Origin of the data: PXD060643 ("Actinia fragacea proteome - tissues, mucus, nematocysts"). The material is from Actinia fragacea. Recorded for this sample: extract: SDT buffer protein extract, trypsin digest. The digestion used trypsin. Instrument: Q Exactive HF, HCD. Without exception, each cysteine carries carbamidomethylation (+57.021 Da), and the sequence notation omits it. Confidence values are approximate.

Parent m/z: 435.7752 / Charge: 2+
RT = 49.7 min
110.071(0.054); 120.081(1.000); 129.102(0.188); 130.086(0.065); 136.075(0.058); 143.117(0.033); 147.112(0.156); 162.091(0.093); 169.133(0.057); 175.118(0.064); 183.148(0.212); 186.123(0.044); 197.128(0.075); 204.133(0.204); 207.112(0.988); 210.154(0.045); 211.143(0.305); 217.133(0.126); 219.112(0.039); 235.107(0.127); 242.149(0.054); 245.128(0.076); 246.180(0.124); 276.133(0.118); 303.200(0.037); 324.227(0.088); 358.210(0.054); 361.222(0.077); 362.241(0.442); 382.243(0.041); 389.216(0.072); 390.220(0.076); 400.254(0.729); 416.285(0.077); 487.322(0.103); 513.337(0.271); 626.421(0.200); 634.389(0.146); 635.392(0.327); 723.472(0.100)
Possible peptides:
- FPLIPVGK [almost certain, 99%]
Modified residues: none
Molecular formula: C44H71N9O9
Theoretical neutral mass: 869.5375 Da
Precursor error: -1.9 ppm
Backbone bonds with an ion: 7 of 7
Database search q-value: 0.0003
Neutral mass: 869.536 Da
Order taken from the database: none
Peak annotations: y1 (147.112) | y2 (204.133) | y3 (303.200) | y4 (400.254) | y5 (513.337) | y6 (626.421) | y7 (723.472) | y7++ (362.241) | b2 (245.128) | b3 (358.210) | y1-H2O (129.102) | y1-NH3 (130.086) | y2-H2O (186.123) | y4-H2O (382.243) | a2 (217.133) | PV-CO internal (169.133) | PL-CO internal (183.148) | PV internal (197.128) | PL internal (211.143) | PLI internal (324.227) | imm. F (120.081)